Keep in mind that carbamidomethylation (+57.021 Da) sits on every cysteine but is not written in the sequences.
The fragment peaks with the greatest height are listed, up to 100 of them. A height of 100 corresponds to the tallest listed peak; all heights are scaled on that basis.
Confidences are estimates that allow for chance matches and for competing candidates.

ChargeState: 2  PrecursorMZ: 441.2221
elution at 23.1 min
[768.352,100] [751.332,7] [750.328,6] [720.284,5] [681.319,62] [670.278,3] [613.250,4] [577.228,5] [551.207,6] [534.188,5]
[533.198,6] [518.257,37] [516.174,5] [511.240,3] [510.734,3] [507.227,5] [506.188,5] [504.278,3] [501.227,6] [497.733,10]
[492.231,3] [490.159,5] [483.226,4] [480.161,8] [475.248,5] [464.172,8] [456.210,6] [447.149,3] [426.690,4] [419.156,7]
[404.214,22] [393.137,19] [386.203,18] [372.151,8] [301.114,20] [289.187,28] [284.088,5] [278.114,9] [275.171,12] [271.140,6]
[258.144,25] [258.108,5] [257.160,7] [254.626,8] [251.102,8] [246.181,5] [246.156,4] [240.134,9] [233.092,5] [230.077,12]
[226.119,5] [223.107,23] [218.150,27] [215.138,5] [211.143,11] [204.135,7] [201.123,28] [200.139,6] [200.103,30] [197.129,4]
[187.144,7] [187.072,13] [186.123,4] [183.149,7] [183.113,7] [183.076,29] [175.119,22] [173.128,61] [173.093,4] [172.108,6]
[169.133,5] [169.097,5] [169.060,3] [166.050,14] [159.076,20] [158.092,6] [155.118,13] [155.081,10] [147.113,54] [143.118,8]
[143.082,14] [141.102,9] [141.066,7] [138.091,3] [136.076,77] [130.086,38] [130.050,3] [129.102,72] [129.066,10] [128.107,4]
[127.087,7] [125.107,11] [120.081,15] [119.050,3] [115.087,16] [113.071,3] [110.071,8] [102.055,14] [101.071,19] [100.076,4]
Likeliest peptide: LSYNDAAK
Confidence: firm, 99%
Could also be: none close
Chemical formula: C38H60N10O14 | Calculated mass: 880.4290 Da | Precursor error: +0.7 ppm | Order not shown by the fragments: none
Fragment matches: 147.11 is y1; 218.15 is y2; 289.19 is y3; 404.21 is y4; 518.26 is y5; 681.32 is y6; 768.35 is y7; 201.12 is b2; 129.10 is y1-H2O; 130.09 is y1-NH3; 200.14 is y2-H2O; 386.20 is y4-H2O; 501.23 is y5-NH3; 751.33 is y7-NH3; 183.11 is b2-H2O; 173.13 is a2; 115.09 is internal AA-CO; 143.08 is internal AA; 159.08 is internal DA-CO; 187.07 is internal DA; 223.11 is internal SY-CO; 230.08 is internal ND; 233.09 is internal SY-H2O; 251.10 is internal SY; 258.11 is internal DAA; 278.11 is internal YN; 301.11 is internal NDA; 372.15 is internal NDAA; 393.14 is internal YND; 136.08 is imm. Y

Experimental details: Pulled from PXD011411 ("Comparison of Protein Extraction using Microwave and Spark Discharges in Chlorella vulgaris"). The origin of the sample is Chlorella vulgaris. Pellets bead-homogenised in TRIS/NaCl/TCEP buffer with CHAPS rinse; acetone precipitation, TCEP reduction, iodoacetamide alkylation, trypsin digestion, C18 stage-tip desalting; nano-LC reversed-phase C18 245 min gradient on Q Exactive, DDA Top10 HCD, label-free. Experimental condition: material: whole cells; treatment: spark discharge; extract: pellet; time: directly processed. Protein cleavage by trypsin. The spectra come from Q Exactive, and fragmentation was by HCD.